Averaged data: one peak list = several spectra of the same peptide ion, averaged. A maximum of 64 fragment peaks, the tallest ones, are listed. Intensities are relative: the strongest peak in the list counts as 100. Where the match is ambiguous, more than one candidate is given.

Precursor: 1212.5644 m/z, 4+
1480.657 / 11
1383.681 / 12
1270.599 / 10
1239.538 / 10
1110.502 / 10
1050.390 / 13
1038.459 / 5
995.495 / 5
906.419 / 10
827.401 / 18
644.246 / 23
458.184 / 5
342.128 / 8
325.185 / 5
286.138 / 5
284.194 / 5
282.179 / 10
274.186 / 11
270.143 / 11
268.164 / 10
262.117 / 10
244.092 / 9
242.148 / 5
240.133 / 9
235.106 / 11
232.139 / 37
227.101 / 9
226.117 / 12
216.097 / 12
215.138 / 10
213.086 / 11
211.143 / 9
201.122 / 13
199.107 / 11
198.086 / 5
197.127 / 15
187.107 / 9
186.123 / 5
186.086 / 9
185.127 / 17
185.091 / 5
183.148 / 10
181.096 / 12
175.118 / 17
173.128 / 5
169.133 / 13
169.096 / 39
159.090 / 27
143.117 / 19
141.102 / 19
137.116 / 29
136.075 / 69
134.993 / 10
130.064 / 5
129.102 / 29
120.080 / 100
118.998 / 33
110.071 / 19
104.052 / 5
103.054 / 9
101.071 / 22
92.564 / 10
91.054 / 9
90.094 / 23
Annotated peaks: 175.118 = y1 +R, 232.139 = y2 +G, 906.419 = y9, 1110.502 = y11 +GF, 1239.538 = y12 +E, 1480.657 = y15 +PSG, 244.092 = int. GEG, 286.138 = int. DGL, 101.071 = Q immonium, 120.080 = F immonium, 136.075 = Y immonium
Assignment: GN[+0.9840]GFATYRNTDFFGLVDGLNFAVQYQGKNGNPSGEGFTSGVTNN[+0.9840]GR
Estimated confidence: 30%
Also possible: GNGFATYRNTDFFGLVDGLNFAVQYQGKN[+0.9840]GNPSGEGFTSGVTNN[+0.9840]GR - 15%
The doubt is over which residue is modified.

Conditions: Taxonomy: Escherichia coli. Fragmentation method: HCD.